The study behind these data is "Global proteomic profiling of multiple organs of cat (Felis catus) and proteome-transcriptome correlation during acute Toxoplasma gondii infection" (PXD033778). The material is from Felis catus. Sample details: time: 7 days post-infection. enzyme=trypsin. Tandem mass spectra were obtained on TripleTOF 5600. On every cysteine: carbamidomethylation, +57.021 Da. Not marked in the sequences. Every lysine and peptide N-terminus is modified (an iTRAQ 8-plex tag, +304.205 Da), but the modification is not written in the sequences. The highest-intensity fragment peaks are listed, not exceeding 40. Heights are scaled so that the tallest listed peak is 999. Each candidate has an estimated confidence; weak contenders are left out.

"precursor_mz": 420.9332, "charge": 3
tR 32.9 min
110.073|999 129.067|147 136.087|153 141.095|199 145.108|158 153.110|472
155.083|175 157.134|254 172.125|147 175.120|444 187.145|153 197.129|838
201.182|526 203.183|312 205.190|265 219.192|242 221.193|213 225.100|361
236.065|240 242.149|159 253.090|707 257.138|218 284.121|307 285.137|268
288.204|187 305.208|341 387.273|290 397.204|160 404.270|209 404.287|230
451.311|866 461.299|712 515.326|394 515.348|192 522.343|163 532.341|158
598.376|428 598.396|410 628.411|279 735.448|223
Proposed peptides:
1. VGATLQVLR [near certain]
Mods: only the fixed ones; Precursor error: -7.2 ppm; Matched intensity: 20%; Cleavages seen: 8 of 8; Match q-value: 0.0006; Source protein: Rho GTPase activating protein 1 (ARHGAP1, A0ABI7XR39); Residues: 360-368; Protein's organism: Felis catus; Measured neutral mass: 1259.778 Da; Order taken from the database: none
Assignments:
110.073|999[?] 129.067|147[?] 136.087|153[?] 141.095|199[?] 145.108|158[?] 153.110|472[?]
155.083|175[?] 157.134|254[?] 172.125|147[?] 175.120|444[y1] 187.145|153[?] 197.129|838[?]
201.182|526[?] 203.183|312[?] 205.190|265[?] 219.192|242[?] 221.193|213[?] 225.100|361[?]
236.065|240[?] 242.149|159[?] 253.090|707[?] 257.138|218[?] 284.121|307[?] 285.137|268[?]
288.204|187[y2] 305.208|341[?] 387.273|290[y3] 397.204|160[?] 404.270|209[?] 404.287|230[b1]
451.311|866[?] 461.299|712[b2] 515.326|394[y4] 515.348|192[?] 522.343|163[?] 532.341|158[b3]
598.376|428[?] 598.396|410[?] 628.411|279[y5] 735.448|223[?]